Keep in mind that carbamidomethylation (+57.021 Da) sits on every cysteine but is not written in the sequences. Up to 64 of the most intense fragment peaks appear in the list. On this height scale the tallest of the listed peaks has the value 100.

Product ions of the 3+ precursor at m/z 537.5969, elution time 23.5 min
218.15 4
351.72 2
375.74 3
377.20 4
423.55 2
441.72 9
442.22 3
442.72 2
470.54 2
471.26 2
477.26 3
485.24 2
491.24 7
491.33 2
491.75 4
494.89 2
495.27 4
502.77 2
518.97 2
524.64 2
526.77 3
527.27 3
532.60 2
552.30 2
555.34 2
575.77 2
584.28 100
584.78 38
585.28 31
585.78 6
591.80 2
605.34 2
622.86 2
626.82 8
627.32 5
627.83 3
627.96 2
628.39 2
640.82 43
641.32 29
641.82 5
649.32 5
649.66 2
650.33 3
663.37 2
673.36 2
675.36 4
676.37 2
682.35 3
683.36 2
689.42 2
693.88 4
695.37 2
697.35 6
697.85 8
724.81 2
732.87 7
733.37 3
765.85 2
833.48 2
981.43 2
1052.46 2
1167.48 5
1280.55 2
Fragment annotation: [(218.15, "y2"), (377.20, "b6 2+"), (441.72, "b7 2+"), (477.26, "b4-H2O"), (491.24, "b8 2+"), (495.27, "b4"), (526.77, "b9 2+"), (584.28, "b10 2+"), (626.82, "y11 2+"), (640.82, "b11 2+"), (675.36, "y12-H2O 2+"), (697.35, "b12 2+"), (732.87, "b13 2+"), (1167.48, "b10"), (1280.55, "b11")]
Ranked matches: {"RSNHEEEVADLLAQ": "very high, 99%"}
Mods: none
Chemical formula: C66H107N21O26
Backbone bonds with an ion: 10 of 13
Protein: Neurofilament medium polypeptide (NEFM, P07197)
Organism: Homo sapiens
Observed mass: 1609.769 Da
Peptide ends: one end was not made by the enzyme
Residues whose order the peaks leave open: R1-N3

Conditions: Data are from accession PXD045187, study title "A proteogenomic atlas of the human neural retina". Sample organism: Homo sapiens. Experimental condition: material: neural retina; clinical group: healthy (no visual impairment). Cleavage enzyme: chymotrypsin. Measurements were performed with timsTOF Pro 2 as the instrument. Expect fragment mass errors of up to 0.5 m/z.